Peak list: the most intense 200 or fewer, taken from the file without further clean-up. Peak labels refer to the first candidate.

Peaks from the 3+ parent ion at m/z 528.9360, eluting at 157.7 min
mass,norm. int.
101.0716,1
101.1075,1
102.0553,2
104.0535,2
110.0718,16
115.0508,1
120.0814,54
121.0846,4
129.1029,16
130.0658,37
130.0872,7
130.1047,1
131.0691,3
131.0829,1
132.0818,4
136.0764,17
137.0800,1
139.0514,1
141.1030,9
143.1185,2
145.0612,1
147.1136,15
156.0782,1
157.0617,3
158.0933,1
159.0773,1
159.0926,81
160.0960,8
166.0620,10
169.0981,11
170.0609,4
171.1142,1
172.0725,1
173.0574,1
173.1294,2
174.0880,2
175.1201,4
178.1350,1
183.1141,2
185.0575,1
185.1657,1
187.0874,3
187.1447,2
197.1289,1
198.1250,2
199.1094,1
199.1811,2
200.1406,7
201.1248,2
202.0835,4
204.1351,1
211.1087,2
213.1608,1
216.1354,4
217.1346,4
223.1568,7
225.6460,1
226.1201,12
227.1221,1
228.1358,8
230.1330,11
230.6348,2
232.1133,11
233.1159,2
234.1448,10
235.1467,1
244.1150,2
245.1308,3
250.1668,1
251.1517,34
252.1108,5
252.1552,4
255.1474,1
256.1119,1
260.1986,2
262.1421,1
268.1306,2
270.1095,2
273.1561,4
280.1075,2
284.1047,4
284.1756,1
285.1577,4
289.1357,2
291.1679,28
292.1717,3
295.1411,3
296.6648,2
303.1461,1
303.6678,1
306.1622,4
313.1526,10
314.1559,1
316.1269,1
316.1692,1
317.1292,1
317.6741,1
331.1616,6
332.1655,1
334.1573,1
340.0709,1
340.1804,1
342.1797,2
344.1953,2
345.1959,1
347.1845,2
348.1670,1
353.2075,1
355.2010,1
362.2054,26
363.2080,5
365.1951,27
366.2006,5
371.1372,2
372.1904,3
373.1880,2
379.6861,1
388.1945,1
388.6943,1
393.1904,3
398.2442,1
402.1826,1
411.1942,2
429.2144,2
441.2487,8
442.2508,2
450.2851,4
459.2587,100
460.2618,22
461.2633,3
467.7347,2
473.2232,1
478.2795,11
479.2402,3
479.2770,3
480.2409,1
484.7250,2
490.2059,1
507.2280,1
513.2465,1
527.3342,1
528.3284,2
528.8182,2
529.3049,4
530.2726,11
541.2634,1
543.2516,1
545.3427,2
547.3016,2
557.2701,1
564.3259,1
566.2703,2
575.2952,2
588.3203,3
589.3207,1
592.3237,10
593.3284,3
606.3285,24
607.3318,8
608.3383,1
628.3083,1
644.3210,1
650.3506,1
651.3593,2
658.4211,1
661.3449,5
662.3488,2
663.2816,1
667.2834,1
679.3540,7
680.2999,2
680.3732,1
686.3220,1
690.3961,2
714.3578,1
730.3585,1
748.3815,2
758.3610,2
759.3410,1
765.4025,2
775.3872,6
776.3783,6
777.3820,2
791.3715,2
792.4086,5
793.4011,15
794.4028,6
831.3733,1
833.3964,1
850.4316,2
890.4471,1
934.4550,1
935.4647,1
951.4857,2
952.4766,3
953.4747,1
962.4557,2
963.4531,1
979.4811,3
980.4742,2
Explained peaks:
m/z 147.1136: y(1) +K
m/z 234.1448: y(2) +S
m/z 291.1679: y(3) +G
m/z 362.2054: y(4) +A
m/z 459.2587: y(5) +P
m/z 230.1330: y(5)(2+)
m/z 606.3285: y(6) +F
m/z 303.6678: y(6)(2+)
m/z 792.4086: y(7) +W
m/z 251.1517: b(2) +LH
m/z 365.1951: b(3) +N
m/z 478.2795: b(4) +L
m/z 592.3237: b(5) +N
m/z 296.6648: b(5)(2+)
m/z 679.3540: b(6) +S
m/z 340.1804: b(6)(2+)
m/z 793.4011: b(7) +N
m/z 979.4811: b(8) +W
m/z 129.1029: y(1)-H2O
m/z 130.0872: y(1)-NH3
m/z 216.1354: y(2)-H2O
m/z 273.1561: y(3)-H2O
m/z 344.1953: y(4)-H2O
m/z 441.2487: y(5)-H2O
m/z 588.3203: y(6)-H2O
m/z 347.1845: b(3)-H2O
m/z 348.1670: b(3)-NH3
m/z 575.2952: b(5)-NH3
m/z 661.3449: b(6)-H2O
m/z 775.3872: b(7)-H2O
m/z 776.3783: b(7)-NH3
m/z 388.1945: b(7)-H2O(2+)
m/z 962.4557: b(8)-NH3
m/z 223.1568: a(2)
m/z 450.2851: a(4)
m/z 564.3259: a(5)
m/z 651.3593: a(6)
m/z 765.4025: a(7)
m/z 951.4857: a(8)
m/z 141.1030: internal-PA-CO
m/z 145.0612: internal-GS
m/z 169.0981: internal-PA
m/z 174.0880: internal-NS-CO
m/z 200.1406: internal-NL-CO
m/z 202.0835: internal-NS
m/z 217.1346: internal-FP-CO
m/z 226.1201: internal-PAG
m/z 228.1358: internal-NL
m/z 245.1308: internal-FP
m/z 252.1108: internal-HN
m/z 306.1622: internal-WF-CO
m/z 313.1526: internal-PAGS
m/z 316.1269: internal-NSN
m/z 316.1692: internal-FPA
m/z 334.1573: internal-WF
m/z 342.1797: internal-NLN
m/z 373.1880: internal-FPAG
m/z 429.2144: internal-NLNS
m/z 479.2402: internal-HNLN
m/z 101.1075: imm. K
m/z 110.0718: imm. H
m/z 120.0814: imm. F
m/z 159.0926: imm. W
m/z 121.0846: imm. F 13C
m/z 130.1047: y(1)-H2O 13C
m/z 160.0960: imm. W 13C
m/z 227.1221: internal-PAG 13C
m/z 230.6348: y(5)(2+) 13C
m/z 235.1467: y(2) 13C
m/z 252.1552: b(2) 13C
m/z 292.1717: y(3) 13C
m/z 314.1559: internal-PAGS 13C
m/z 345.1959: y(4)-H2O 13C
m/z 363.2080: y(4) 13C
m/z 366.2006: b(3) 13C
m/z 388.6943: b(7)-H2O(2+) 13C
m/z 442.2508: y(5)-H2O 13C
m/z 460.2618: y(5) 13C
m/z 461.2633: y(5) 13C2
m/z 480.2409: internal-HNLN 13C
m/z 589.3207: y(6)-H2O 13C
m/z 593.3284: b(5) 13C
m/z 607.3318: y(6) 13C
m/z 608.3383: y(6) 13C2
m/z 662.3488: b(6)-H2O 13C
m/z 777.3820: b(7)-NH3 13C
m/z 794.4028: b(7) 13C
m/z 963.4531: b(8)-NH3 13C
Shortlist:
1) LHNLNSNWFPAGSK | 99%
Chemical formula: C72H105N21O20
Share of listed intensity explained: 74%
Bonds covered: 12 of 13
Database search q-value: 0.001
Order not shown by the fragments: L1-H2

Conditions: Recorded for this sample: organism: human gut metagenome; material: feces; clinical group: healthy. The proteins were cleaved with trypsin. Tandem mass spectra were obtained on orbitrap by means of HCD fragmentation.